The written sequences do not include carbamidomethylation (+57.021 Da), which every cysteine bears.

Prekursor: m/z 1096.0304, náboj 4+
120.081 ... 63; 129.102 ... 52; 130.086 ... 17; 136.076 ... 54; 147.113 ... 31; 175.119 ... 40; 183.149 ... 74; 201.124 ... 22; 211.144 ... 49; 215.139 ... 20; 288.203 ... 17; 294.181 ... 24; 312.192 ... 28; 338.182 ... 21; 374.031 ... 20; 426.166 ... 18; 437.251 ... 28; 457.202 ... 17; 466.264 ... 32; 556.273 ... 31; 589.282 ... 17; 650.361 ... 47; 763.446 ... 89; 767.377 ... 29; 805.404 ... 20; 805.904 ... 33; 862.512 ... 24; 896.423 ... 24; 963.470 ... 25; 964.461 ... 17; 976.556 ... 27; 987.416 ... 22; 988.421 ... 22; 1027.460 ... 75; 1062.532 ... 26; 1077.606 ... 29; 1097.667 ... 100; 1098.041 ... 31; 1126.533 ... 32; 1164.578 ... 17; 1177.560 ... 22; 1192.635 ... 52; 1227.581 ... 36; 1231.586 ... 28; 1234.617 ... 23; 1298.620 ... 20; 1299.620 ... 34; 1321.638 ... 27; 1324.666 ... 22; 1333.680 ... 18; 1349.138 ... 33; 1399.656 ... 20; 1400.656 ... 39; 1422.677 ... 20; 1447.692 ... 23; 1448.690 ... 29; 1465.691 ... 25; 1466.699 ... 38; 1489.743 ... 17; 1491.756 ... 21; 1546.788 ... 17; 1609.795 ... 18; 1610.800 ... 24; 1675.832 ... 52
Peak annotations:
| m/z | ion |
|---|---|
| 175.119 | y1 |
| 338.182 | y2 |
| 437.251 | y3 |
| 650.361 | y5 |
| 763.446 | y6 |
| 862.512 | y7 |
| 976.556 | y8 |
| 1077.606 | y9 |
| 1192.635 | y10 |
| 1177.560 | b11 |
| 589.282 | b11++ |
| 1231.586 | b22++ |
| 120.081 | F immonium |
| 136.076 | Y immonium |
Likeliest peptide: FGTKPMSVEEAIMQMNLVGHNFYAFTNMDTNVINVVYR
Assignment confidence: 0.90
Matched intensity: 27% | Precursor neutral mass: 4380.092 Da | Order not shown by the fragments: F1-A11, I12-F22, Y23-M28, N34-V35
Apparently also in the isolation window: DLNNVLETGHDIGSPLPITATVMEMM[+15.9949]QTLK (3+, m/z 1095.55): y1 147.113, b4 457.202, b5 556.273, y6 767.377, y7 896.423, y8 1027.460, y9 1126.533, y10 1227.581, y11 1298.620, b12 1321.638, y12 1399.656, b14 1465.691, y14 1609.795, b16 1675.832

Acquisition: The digesting enzyme was trypsin. These are HCD spectra acquired on Orbitrap Exploris 480.